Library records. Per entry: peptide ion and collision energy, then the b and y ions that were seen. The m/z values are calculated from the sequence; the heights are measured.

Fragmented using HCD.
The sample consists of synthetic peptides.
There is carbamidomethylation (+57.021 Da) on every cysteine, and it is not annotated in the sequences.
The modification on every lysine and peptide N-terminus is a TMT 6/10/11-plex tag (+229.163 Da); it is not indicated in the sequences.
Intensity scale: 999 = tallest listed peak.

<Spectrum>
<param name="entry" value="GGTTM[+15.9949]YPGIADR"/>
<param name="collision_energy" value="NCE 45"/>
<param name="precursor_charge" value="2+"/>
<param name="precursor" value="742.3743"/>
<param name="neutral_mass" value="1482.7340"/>
<mz>175.12 287.19 290.15 344.21 361.18 445.26 531.29 546.31 628.34 693.34 791.40 856.41</mz>
<h>999 140 60 120 70 160 50 310 190 60 70 20</h>
<ion>"y(1)" "b(1)" "y(2)" "b(2)" "y(3)" "b(3)" "y(5)" "b(4)" "y(6)" "b(5)" "y(7)" "b(6)"</ion>
</Spectrum>

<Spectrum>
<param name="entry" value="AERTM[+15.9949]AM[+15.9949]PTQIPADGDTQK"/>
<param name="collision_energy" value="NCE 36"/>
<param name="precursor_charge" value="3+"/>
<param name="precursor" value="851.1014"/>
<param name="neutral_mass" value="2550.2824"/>
<mz>293.68 301.21 344.20 376.28 430.25 504.33 526.76 530.78 587.32 605.38 689.84 720.41 746.38 777.43 830.42 887.94 892.46 963.49 1052.51 1060.55 1173.63 1301.69 1378.67 1499.79</mz>
<h>10 20 20 180 20 100 30 220 20 320 210 40 70 320 70 10 190 140 30 999 60 20 30 20</h>
<ion>"b(3)^2" "b(1)" "b(4)^2" "y(1)" "b(2)" "y(2)" "b(7)^2" "y(8)^2" "y(9)^2" "y(3)" "b(10)^2" "y(4)" "b(11)^2" "y(5)" "b(13)^2" "b(14)^2" "y(6)" "y(7)" "b(7)" "y(8)" "y(9)" "y(10)" "b(10)" "y(12)"</ion>
</Spectrum>

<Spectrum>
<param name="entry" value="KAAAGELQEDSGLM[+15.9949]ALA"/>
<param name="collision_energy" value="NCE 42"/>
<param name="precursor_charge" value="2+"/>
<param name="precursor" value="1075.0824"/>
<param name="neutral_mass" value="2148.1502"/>
<mz>203.14 587.43 614.38 658.47 678.90 729.50 736.41 779.93 800.54 808.44 857.56 864.98 986.60 1099.69 1227.75 1356.79 1471.82 1615.87</mz>
<h>46 630 937 338 415 384 999 277 246 400 184 31 599 246 123 31 77 15</h>
<ion>"y(2)" "b(1)" "b(8)^2" "b(2)" "b(9)^2" "b(3)" "b(10)^2" "b(11)^2" "b(4)" "b(12)^2" "b(5)" "b(13)^2" "b(6)" "b(7)" "b(8)" "b(9)" "b(10)" "b(12)"</ion>
</Spectrum>

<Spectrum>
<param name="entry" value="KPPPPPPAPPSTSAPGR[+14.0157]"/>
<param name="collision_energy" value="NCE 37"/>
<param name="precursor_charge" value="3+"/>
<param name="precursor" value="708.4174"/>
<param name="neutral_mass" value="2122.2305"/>
<mz>172.11 189.13 294.22 342.74 343.21 391.27 393.71 414.25 439.80 442.24 488.32 501.28 526.28 536.85 574.81 587.43 602.33 620.89 623.33 671.86 684.48 689.36 720.39 768.91 786.41 883.46 954.50 1051.55 1148.61 1240.78 1245.66 1342.71</mz>
<h>50 130 200 769 120 679 230 60 619 999 240 80 30 80 659 879 100 190 330 320 170 150 70 40 470 669 170 719 639 30 300 100</h>
<ion>"y(3)^2" "y(1)" "b(1)^2" "b(2)^2" "y(3)" "b(3)^2" "y(8)^2" "y(4)" "b(4)^2" "y(9)^2" "b(5)^2" "y(5)" "y(11)^2" "b(6)^2" "y(12)^2" "b(1)" "y(6)" "b(8)^2" "y(13)^2" "y(14)^2" "b(2)" "y(7)" "y(15)^2" "y(16)^2" "y(8)" "y(9)" "y(10)" "y(11)" "y(12)" "b(8)" "y(13)" "y(14)"</ion>
</Spectrum>

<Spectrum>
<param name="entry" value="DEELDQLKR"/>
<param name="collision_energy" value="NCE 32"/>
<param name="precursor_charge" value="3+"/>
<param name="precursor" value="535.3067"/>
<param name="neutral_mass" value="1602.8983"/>
<mz>175.12 345.20 387.26 444.78 474.24 501.32 565.84 603.28 630.36 715.40 716.37 831.39 959.45</mz>
<h>100 50 999 20 40 140 50 180 110 170 110 519 30</h>
<ion>"y(1)" "b(1)" "y(4)^2" "y(5)^2" "b(2)" "y(6)^2" "y(7)^2" "b(3)" "y(8)^2" "b(8)^2" "b(4)" "b(5)" "b(6)"</ion>
</Spectrum>

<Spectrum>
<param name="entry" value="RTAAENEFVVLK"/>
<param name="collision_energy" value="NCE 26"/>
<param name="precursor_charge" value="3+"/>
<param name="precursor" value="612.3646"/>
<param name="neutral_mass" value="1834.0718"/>
<mz>245.18 279.68 294.72 315.20 344.25 376.28 379.72 386.27 417.79 436.74 489.36 501.26 574.80 588.43 624.33 673.87 687.50 730.41 758.44 834.57 872.48 963.61 1001.52 1077.65 1148.59 1247.66</mz>
<h>10 10 40 10 20 400 100 10 10 50 699 490 829 759 999 539 320 170 20 110 20 10 100 20 90 50</h>
<ion>"y(2)^2" "b(3)^2" "y(3)^2" "b(4)^2" "y(4)^2" "y(1)" "b(5)^2" "b(1)" "y(5)^2" "b(6)^2" "y(2)" "b(7)^2" "b(8)^2" "y(3)" "b(9)^2" "b(10)^2" "y(4)" "b(11)^2" "b(5)" "y(5)" "b(6)" "y(6)" "b(7)" "y(7)" "b(8)" "b(9)"</ion>
</Spectrum>

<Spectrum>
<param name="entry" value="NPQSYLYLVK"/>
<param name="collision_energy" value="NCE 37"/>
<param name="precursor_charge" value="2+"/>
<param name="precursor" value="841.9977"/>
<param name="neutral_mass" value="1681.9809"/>
<mz>344.21 376.28 441.27 475.34 569.32 588.43 656.36 670.39 751.49 819.42 864.58 932.50 1027.64 1095.57 1114.67 1208.65 1242.73 1307.72 1339.78</mz>
<h>999 619 60 350 170 310 190 20 330 240 170 270 80 210 130 110 20 60 200</h>
<ion>"b(1)" "y(1)" "b(2)" "y(2)" "b(3)" "y(3)" "b(4)" "y(9)^2" "y(4)" "b(5)" "y(5)" "b(6)" "y(6)" "b(7)" "y(7)" "b(8)" "y(8)" "b(9)" "y(9)"</ion>
</Spectrum>

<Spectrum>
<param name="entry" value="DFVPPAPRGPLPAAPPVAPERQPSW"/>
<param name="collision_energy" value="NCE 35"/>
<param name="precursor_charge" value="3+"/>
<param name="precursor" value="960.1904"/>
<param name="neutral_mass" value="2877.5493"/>
<mz>292.13 345.20 389.18 492.27 555.32 583.83 591.33 632.33 673.34 688.39 688.90 737.42 772.94 808.46 856.48 856.99 899.44 955.05 970.47 990.57 1012.05 1069.54 1096.09 1144.62 1166.60 1194.15 1263.65 1267.69 1334.69 1502.78 1615.92 1769.93</mz>
<h>67 500 100 733 133 67 999 300 100 67 100 33 166 433 166 67 133 100 100 133 67 33 100 899 166 100 266 200 67 100 100 33</h>
<ion>"y(2)" "b(1)" "y(3)" "b(2)" "b(8)^2" "b(9)^2" "b(3)" "y(11)^2" "y(5)" "b(4)" "b(11)^2" "b(12)^2" "b(13)^2" "b(14)^2" "b(6)" "b(15)^2" "y(7)" "b(17)^2" "y(8)" "b(18)^2" "y(19)^2" "y(9)" "y(21)^2" "y(22)^2" "y(10)" "y(23)^2" "y(11)" "y(24)^2" "y(12)" "y(14)" "b(14)" "y(17)"</ion>
</Spectrum>

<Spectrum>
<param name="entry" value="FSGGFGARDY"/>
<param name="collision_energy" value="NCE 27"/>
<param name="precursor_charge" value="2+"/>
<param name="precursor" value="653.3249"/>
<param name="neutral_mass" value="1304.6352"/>
<mz>182.08 297.11 377.24 464.27 505.27 521.29 562.79 578.31 581.27 725.38 782.40 785.36 842.38 853.44 929.41</mz>
<h>70 120 210 100 380 50 999 130 50 260 250 40 160 240 460</h>
<ion>"y(1)" "y(2)" "b(1)" "b(2)" "b(8)^2" "b(3)" "b(9)^2" "b(4)" "y(5)" "b(5)" "b(6)" "y(7)" "y(8)" "b(7)" "y(9)"</ion>
</Spectrum>

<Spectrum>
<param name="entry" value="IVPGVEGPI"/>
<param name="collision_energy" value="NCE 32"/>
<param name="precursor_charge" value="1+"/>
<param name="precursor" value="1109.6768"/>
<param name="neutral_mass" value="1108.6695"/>
<mz>229.15 286.18 343.25 415.22 442.32 514.29 596.40 668.36 695.47 767.43 824.51 881.53</mz>
<h>80 50 589 20 999 30 130 569 160 100 220 140</h>
<ion>"y(2)" "y(3)" "b(1)" "y(4)" "b(2)" "y(5)" "b(4)" "y(7)" "b(5)" "y(8)" "b(6)" "b(7)"</ion>
</Spectrum>

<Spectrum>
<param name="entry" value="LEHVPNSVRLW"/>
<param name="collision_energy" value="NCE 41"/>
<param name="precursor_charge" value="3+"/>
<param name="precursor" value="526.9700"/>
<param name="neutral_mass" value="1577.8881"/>
<mz>205.10 305.18 318.18 343.25 436.24 472.30 474.28 554.31 573.35 609.36 660.38 708.42 774.43 871.48</mz>
<h>30 120 20 170 10 999 50 50 30 500 230 30 190 330</h>
<ion>"y(1)" "b(3)^2" "y(2)" "b(1)" "y(7)^2" "b(2)" "y(3)" "y(9)^2" "y(4)" "b(3)" "y(5)" "b(4)" "y(6)" "y(7)"</ion>
</Spectrum>